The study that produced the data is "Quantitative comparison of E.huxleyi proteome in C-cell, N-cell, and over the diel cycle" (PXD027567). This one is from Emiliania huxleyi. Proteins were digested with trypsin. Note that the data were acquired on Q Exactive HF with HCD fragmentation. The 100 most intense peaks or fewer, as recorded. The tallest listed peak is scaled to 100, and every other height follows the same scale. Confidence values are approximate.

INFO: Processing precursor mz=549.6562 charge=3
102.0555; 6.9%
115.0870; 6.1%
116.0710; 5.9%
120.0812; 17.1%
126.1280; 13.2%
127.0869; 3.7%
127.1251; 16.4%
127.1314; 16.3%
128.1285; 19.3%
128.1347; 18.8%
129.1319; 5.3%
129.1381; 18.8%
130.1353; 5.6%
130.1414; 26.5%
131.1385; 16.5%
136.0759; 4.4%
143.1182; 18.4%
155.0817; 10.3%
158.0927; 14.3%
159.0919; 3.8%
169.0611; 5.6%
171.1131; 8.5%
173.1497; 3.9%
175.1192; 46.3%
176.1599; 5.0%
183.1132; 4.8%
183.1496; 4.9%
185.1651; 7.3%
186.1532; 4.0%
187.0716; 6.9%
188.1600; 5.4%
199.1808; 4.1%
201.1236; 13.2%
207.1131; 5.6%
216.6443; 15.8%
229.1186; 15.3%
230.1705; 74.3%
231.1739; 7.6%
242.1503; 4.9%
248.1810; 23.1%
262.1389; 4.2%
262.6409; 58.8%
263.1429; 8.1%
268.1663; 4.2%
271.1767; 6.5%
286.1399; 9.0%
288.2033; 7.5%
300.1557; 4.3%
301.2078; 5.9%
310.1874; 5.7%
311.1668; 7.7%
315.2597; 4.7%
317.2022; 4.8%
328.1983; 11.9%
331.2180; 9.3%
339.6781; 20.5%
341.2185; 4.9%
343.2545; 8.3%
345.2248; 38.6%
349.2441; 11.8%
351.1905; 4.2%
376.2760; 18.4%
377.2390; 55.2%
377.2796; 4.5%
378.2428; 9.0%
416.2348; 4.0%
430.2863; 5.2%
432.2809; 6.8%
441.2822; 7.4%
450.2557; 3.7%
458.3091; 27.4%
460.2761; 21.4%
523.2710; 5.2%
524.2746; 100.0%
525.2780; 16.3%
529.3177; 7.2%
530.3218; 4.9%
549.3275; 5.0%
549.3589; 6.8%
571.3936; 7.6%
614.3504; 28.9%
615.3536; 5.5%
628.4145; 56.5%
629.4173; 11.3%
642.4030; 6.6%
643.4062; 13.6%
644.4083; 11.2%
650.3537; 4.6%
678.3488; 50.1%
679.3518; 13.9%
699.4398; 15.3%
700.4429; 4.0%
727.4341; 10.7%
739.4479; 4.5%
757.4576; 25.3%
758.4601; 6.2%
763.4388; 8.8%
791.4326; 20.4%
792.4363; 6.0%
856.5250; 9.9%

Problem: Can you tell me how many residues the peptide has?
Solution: The peptide has 13 residues.

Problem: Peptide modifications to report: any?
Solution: Yes, modified as follows: a TMT 6/10/11-plex tag on the N-terminus and oxidation on M2.

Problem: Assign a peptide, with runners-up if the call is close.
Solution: (tmt)-FM(ox)PGLVEGLIGIR
Assignment confidence: 0.99
Not ruled out: none

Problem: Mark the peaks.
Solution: 175.1192 y1 | 288.2033 y2 | 345.2248 y3 | 458.3091 y4 | 571.3936 y5 | 628.4145 y6 | 757.4576 y7 | 856.5250 y8 | 377.2390 b1 | 524.2746 b2 | 678.3488 b4 | 791.4326 b5 | 158.0927 y1-NH3 | 271.1767 y2-NH3 | 328.1983 y3-NH3 | 441.2822 y4-NH3 | 739.4479 y7-H2O | 460.2761 b2-CH4SO | 614.3504 b4-CH4SO | 727.4341 b5-CH4SO | 349.2441 a1 | 650.3537 a4 | 763.4388 a5 | 127.0869 PG-CO internal | 143.1182 GL-CO internal | 155.0817 PG internal | 169.0611 EG-H2O internal | 171.1131 GL internal | 187.0716 EG internal | 201.1236 VE-CO internal | 229.1186 VE internal | 268.1663 PGL internal | 286.1399 VEG internal | 300.1557 EGL internal | 341.2185 GLIG internal | 102.0555 imm E | 120.0812 imm F | 230.1705 tag ion | 126.1280 reporter | 127.1251 reporter | 127.1314 reporter | 128.1285 reporter | 128.1347 reporter | 129.1319 reporter | 129.1381 reporter | 130.1353 reporter | 130.1414 reporter | 131.1385 reporter | 231.1739 tag ion iso1 | 378.2428 b1 iso1 | 525.2780 b2 iso1 | 615.3536 b4-CH4SO iso1 | 629.4173 y6 iso1 | 679.3518 b4 iso1 | 758.4601 y7 iso1 | 792.4363 b5 iso1

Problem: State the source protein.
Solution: peptidylprolyl isomerase (EHUX00137_LOCUS33277, A0A7S3T6W3), residues 251 to 263; it is shared, with other genes numbering 1.

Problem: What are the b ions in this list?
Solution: b1, b2, b4 and b5.

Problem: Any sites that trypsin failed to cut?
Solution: The peptide contains none.

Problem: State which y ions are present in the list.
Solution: y1, y2, y3, y4, y5, y6, y7 and y8.